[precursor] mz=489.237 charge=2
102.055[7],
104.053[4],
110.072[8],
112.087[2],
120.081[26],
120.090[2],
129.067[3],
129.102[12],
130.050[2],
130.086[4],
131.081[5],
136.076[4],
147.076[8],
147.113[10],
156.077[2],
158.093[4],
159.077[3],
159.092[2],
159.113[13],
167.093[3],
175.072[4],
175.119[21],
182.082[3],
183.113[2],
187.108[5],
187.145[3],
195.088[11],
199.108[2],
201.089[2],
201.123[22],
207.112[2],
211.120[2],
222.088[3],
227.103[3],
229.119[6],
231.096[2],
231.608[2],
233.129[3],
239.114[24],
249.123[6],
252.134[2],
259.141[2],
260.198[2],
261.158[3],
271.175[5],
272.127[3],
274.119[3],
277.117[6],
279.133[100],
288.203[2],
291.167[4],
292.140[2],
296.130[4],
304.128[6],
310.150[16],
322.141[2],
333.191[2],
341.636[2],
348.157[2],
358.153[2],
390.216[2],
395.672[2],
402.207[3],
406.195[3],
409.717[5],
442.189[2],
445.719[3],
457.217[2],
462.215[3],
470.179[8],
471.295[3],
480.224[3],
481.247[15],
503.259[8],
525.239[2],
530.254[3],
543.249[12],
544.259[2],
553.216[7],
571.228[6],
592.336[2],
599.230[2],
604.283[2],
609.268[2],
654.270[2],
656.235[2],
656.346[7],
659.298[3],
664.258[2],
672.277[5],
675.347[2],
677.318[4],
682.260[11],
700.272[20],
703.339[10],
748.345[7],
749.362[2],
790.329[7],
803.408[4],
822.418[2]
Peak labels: y_1 at 147.113, y_3 at 291.167, y_4 at 406.195, y_5 at 543.249, y_5(2+) at 272.127, y_7 at 803.408, y_7(2+) at 402.207, y_8(2+) at 445.719, b_2 at 175.072, b_3 at 322.141, y_1-H2O at 129.102, y_1-NH3 at 130.086, y_4-NH3(2+) at 195.088, y_5-H2O at 525.239, b_3-H2O at 304.128, a_2 at 147.076, immonium H at 110.072, immonium F at 120.081
Proposed peptides:
  SSFLHDGSK: 90%
PTMs: none; Formula: C42H64N12O15; Backbone bonds with an ion: 7 of 8; Cleavage: one end was not made by the enzyme; Order not shown by the fragments: G7-S8

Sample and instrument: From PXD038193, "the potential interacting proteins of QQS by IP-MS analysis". The sample was prepared from Arabidopsis thaliana. The sample: material: anthers; time: flower stage 12-15; genotype: QQS overexpression (35S:QQS-Flag); extract: anti-FLAG immunoprecipitation. Proteins were cut into peptides with trypsin. Fragmentation: HCD; instrument: LTQ.